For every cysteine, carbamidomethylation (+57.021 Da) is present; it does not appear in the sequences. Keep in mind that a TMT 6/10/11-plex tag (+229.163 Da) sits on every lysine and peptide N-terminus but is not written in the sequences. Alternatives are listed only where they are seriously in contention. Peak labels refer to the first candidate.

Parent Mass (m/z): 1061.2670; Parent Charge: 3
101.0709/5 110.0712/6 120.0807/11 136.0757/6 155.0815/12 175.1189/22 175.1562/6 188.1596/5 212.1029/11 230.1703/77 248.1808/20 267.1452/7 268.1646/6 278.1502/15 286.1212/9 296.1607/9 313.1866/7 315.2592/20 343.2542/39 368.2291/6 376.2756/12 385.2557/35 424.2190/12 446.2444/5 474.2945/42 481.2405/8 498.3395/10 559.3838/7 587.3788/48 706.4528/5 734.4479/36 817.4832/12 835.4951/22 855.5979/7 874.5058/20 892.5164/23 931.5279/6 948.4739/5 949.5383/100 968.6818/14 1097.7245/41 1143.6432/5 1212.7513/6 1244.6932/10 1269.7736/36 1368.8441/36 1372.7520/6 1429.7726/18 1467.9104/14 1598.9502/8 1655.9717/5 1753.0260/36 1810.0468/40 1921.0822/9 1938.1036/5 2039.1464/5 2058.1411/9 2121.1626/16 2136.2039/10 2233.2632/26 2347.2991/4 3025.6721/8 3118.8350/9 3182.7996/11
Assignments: {"b(7)": 949.54, "tag ion": 230.17, "b(3)": 587.38, "b(2)": 474.29, "y(7)": 1097.72, "y(15)": 1810.05, "b(1)": 343.25, "b(4)": 734.45, "y(14)": 1753.03, "y(10)": 1368.84, "y(9)": 1269.77, "y(3)": 385.26, "y(19)": 2233.26, "b(6)": 892.52, "b(5)": 835.50, "y(1)": 175.12, "a(1)": 315.26, "b(6)-H2O": 874.51, "b(12)": 1429.77, "int. PPT-H2O": 278.15, "y(11)": 1467.91, "y(6)": 968.68, "int. GP": 155.08, "int. PPTQ": 424.22, "b(5)-H2O": 817.48, "F immonium": 120.08, "int. GGP": 212.10, "y(4)": 498.34, "b(10)": 1244.69, "y(18)": 2136.20, "y(16)-NH3": 1921.08, "int. PPT": 296.16, "int. PGM": 286.12, "int. PPTQG": 481.24, "y(12)": 1598.95, "y(5)": 855.60, "a(3)": 559.38, "y(8)": 1212.75, "b(11)": 1372.75, "y(3)-NH3": 368.23, "b(7)-H2O": 931.53, "y(13)": 1655.97, "a(4)": 706.45, "y(16)": 1938.10, "y(17)": 2039.15, "Q immonium": 101.07, "b(9)": 1143.64, "y(21)": 2347.30}
ID: IMLFTGGPPTQGPGMVVGDELKIPIR
Probability: 0.99
Lower-ranked matches: none in contention
Modifications: only the fixed ones
Molecular formula: C139[13C]8H243N33[15N]2O38S2
Intensity explained: 88%
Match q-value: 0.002
From protein: Protein transport protein Sec23B (SEC23B, Q15437)
Position in protein: 288-313
Species: Homo sapiens
Precursor neutral mass: 3180.779 Da
Order not shown by the fragments: P24-I25

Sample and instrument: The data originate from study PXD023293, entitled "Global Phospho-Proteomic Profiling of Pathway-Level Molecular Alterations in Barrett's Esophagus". Species of origin: Homo sapiens. The sample: material: esophageal biopsy; multiplexed: Barrett's esophagus, paired adjacent normal and non-Barrett's control biopsies. The enzyme used for digestion was trypsin. The measurements were made on Q Exactive HF-X. Peaks come from MaxQuant's processed lists, in which most multiply charged fragments are given as 1+.